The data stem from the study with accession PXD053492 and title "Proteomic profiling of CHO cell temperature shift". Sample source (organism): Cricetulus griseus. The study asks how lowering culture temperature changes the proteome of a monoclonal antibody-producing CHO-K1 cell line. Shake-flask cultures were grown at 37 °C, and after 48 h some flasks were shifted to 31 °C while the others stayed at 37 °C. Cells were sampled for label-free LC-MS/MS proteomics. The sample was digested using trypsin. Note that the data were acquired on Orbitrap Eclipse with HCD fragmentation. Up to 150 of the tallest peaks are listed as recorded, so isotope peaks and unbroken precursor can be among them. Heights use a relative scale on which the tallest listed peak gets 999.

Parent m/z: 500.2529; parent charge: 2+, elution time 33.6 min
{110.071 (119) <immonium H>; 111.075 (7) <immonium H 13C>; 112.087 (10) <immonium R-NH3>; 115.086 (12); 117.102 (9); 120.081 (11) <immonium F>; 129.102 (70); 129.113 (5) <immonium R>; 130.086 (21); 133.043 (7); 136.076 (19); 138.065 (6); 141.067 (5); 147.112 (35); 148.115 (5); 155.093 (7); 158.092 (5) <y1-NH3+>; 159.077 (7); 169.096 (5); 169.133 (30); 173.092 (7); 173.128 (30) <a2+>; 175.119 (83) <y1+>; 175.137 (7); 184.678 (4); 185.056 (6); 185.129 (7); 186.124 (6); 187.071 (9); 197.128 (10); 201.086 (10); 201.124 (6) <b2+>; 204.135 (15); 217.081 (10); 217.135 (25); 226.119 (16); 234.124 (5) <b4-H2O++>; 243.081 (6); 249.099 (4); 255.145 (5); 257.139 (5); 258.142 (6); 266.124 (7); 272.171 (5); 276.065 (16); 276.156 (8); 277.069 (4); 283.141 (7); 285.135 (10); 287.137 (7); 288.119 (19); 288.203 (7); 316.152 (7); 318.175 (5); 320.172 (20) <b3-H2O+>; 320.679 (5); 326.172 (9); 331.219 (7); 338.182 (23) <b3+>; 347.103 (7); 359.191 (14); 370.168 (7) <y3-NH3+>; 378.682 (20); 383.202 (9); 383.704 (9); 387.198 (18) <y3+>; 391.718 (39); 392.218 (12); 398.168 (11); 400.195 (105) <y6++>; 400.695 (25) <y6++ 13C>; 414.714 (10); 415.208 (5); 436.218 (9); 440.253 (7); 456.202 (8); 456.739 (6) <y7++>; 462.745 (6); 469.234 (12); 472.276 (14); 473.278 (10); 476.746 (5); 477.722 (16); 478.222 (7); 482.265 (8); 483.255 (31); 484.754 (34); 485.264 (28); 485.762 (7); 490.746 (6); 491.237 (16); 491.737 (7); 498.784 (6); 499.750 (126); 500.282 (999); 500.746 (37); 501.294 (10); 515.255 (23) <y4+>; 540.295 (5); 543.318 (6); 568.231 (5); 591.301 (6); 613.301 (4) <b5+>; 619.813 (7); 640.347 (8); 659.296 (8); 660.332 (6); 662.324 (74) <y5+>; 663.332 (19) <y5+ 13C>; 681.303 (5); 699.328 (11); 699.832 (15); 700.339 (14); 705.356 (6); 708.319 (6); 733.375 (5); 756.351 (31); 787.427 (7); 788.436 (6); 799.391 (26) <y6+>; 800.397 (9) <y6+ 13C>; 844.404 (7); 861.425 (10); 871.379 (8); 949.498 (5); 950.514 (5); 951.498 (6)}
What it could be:
#1 SLHFQPDR (firm)
Elemental formula: C44H66N14O13
Calculated mass: 998.4934 Da
Error: -2.1 ppm
Cleavages seen: 6 of 7
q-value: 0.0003
Source protein: Scavenger receptor class B member 1 (SCARB1, Q60417)
Protein's organism: Cricetulus griseus
Precursor neutral mass: 998.491 Da
Stretches of unproven order: P6-D7